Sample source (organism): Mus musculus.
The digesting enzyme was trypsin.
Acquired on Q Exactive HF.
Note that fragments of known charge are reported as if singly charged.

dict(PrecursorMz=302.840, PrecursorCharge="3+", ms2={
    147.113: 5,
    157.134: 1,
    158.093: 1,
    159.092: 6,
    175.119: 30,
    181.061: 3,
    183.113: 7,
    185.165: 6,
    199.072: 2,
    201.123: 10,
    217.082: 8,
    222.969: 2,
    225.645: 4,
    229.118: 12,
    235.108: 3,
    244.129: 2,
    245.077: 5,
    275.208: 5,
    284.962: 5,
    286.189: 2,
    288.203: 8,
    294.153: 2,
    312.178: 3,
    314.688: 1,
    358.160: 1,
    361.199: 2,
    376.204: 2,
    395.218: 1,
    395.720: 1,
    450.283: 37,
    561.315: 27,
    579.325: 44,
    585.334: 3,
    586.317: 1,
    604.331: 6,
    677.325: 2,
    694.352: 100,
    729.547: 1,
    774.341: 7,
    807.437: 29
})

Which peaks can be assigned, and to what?
175.119 → y1 +R
450.283 → y3 +KF
225.645 → y3++
579.325 → y4 +E
694.352 → y5 +D
158.093 → y1-NH3
561.315 → y4-H2O
677.325 → y5-NH3
185.165 → a2
217.082 → int DE-CO
245.077 → int DE

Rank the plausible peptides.
1. LVDEKFR - 0.98